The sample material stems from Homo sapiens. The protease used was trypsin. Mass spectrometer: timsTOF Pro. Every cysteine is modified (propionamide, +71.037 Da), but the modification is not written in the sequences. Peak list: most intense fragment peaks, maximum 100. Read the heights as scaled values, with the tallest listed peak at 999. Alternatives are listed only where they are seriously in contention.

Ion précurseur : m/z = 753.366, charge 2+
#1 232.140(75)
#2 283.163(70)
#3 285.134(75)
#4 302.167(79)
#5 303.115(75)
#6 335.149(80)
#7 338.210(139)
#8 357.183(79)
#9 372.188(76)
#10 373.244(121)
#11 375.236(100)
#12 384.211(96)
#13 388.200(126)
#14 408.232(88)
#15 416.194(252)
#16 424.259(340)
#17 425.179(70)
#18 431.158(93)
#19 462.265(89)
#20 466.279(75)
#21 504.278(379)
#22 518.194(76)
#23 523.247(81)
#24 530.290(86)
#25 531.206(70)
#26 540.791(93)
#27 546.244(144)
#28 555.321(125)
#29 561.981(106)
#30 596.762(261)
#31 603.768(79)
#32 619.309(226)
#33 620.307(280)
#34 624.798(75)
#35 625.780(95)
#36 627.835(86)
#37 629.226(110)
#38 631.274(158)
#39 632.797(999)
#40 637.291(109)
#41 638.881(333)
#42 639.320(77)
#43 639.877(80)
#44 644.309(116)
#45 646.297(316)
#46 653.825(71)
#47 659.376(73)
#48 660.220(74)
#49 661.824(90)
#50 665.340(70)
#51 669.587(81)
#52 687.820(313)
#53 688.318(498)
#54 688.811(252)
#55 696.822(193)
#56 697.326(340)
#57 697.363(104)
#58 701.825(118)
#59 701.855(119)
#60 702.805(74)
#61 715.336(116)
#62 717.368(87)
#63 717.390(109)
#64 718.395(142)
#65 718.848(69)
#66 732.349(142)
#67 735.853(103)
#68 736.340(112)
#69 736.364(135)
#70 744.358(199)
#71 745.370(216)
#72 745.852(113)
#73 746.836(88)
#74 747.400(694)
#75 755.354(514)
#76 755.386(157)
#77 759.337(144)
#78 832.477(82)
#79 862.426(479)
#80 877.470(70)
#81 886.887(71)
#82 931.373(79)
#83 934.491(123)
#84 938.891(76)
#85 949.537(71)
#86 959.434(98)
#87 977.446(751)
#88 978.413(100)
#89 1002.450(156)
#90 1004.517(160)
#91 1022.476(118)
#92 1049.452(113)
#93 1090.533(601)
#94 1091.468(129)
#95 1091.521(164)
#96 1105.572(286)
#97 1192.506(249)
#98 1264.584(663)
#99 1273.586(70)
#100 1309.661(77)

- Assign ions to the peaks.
  * 375.236 = y3
* 504.278 = y4
* 619.309 = y5
* 747.400 = y6
* 862.426 = y7
* 977.446 = y8
* 1090.533 = y9
* 1264.584 = y10
* 632.797 = y10^2
* 696.822 = y11^2
* 416.194 = b3
* 644.309 = b5
* 759.337 = b6
* 1002.450 = b8
* 959.434 = y8-18
* 687.820 = y11-18^2
* 688.318 = y11-17^2
* 388.200 = a3
* 744.358 = precursor-18^2
* 303.115 = int. QC
* 518.194 = int. CLDD

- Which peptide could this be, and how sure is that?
  LQCLDDKDESIR (99%)

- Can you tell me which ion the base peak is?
  The ion y10^2 gives the peak at m/z 632.797; it corresponds to the last 10 residues (CLDDKDESIR), charge 2+.

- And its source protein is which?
  AP-3 complex subunit delta-1 (AP3D1, O14617), residues 346 to 357.